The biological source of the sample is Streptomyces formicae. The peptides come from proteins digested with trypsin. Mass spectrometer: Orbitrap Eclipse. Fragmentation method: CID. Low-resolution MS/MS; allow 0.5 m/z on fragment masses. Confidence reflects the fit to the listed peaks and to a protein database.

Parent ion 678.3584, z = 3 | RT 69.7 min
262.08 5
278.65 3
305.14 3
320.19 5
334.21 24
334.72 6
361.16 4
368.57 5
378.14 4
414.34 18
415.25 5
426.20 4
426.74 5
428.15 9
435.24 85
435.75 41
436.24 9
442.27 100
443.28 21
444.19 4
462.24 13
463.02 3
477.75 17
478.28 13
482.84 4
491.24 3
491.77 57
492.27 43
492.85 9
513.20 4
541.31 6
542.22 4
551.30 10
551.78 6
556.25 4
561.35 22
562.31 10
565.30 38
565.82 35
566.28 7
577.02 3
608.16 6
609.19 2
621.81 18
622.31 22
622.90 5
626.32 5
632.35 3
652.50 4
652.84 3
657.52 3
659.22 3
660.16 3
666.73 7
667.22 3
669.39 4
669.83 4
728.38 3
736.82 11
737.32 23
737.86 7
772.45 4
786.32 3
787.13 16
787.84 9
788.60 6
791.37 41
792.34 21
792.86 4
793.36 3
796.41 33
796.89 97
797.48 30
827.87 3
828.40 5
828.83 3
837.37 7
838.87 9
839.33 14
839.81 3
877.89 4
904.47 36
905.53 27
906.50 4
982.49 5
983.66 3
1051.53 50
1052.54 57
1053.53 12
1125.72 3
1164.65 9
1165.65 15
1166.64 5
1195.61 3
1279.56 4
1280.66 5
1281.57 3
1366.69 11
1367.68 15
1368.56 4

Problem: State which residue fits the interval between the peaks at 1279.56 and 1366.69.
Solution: The match is serine (S): gap 87.13, residue mass 87.03.

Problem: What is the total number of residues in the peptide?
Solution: Number of residues: 15.

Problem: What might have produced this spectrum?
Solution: [TMTpro]-HPQSDIFLDDVTVSR
Probability: 99%

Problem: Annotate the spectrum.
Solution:
b1	442.27
y14^2	796.89
b5^2	435.24
b6^2	491.77
y9	1051.53
y7	791.37
b7^2	565.30
y8	904.47
b3^2	334.21
b8^2	622.31
y5	561.35
y7 isotope	792.34
b1 isotope	443.28
a1	414.34
y4	462.24
y12	1366.69
b10^2	736.82
y5 isotope	562.31
y14-17^2 or y14-18^2	787.84
y10	1164.65
y2	262.08
b6	982.49
y3	361.16
y11	1279.56
b6 isotope	983.66

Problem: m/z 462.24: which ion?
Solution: Assignment for m/z 462.24: y4, i.e. the last 4 residues (TVSR), charge 1+.